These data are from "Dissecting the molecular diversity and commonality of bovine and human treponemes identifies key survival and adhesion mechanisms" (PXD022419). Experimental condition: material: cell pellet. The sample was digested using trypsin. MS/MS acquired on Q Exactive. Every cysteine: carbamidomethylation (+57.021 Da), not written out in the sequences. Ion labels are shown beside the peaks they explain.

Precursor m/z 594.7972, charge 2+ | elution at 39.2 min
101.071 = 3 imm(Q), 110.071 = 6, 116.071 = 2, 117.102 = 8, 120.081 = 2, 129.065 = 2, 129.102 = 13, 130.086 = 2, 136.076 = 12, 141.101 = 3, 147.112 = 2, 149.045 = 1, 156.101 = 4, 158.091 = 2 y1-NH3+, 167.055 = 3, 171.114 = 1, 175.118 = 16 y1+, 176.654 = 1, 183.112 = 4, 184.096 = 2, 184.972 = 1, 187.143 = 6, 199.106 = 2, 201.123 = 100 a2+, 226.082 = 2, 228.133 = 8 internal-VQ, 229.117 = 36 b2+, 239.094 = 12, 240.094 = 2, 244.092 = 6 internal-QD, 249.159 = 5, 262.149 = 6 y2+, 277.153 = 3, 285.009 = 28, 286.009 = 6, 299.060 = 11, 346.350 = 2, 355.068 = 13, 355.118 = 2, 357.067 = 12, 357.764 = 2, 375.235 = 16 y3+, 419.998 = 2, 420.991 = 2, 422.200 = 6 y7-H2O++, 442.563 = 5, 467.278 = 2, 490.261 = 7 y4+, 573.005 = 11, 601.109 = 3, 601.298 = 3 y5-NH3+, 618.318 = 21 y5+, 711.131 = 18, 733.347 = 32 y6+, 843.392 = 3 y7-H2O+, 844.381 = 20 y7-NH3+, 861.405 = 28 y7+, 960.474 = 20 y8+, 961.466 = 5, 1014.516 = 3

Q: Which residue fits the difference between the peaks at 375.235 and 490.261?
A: The step is 115.026; aspartate (D) has residue mass 115.027 and matches it.

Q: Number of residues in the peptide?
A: A total of 10 residues.

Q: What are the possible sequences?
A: DIVQDQDLSR
Assignment confidence: secure

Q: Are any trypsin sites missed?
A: Zero.